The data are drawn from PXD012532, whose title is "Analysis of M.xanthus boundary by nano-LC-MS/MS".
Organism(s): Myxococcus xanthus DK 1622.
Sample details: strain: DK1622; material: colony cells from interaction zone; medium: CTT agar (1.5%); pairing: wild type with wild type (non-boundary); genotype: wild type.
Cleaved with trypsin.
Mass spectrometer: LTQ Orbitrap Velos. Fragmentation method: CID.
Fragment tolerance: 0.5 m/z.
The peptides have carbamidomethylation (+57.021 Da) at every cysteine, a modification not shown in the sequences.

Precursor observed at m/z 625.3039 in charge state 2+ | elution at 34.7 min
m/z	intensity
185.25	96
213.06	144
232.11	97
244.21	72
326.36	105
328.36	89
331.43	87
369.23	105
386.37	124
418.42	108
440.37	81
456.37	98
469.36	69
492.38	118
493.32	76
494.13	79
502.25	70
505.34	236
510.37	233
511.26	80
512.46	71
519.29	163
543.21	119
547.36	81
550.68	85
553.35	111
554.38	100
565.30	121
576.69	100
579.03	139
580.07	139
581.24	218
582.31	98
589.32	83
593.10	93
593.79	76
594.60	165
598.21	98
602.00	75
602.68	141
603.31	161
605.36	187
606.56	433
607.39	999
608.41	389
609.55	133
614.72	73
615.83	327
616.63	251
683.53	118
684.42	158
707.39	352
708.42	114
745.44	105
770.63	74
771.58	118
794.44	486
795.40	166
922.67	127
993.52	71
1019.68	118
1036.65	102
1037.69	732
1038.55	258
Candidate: LVDQSSDSSVGR
How sure: very strong
Chemical formula: C49H84N16O22 | Calculated mass: 1248.5946 Da | Precursor error: -1.1 ppm | Intensity explained: 39% | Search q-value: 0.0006 | Precursor neutral mass: 1248.593 Da | Residues whose order the peaks leave open: L1-V2, S6-D7, G11-R12
Identified fragments: y2 = 232.11, y3 = 331.43, y4 = 418.42, y5 = 505.34, y7 = 707.39, y8 = 794.44, y9 = 922.67, y10 = 1037.69, y10²⁺ = 519.29, b2 = 213.06, b3 = 328.36, b4 = 456.37, b5 = 543.21, b7 = 745.44, y6-NH3 = 603.31, a2 = 185.25, p-H2O²⁺ = 615.83, y7 iso1 = 708.42, y8 iso1 = 795.40, y10 iso1 = 1038.55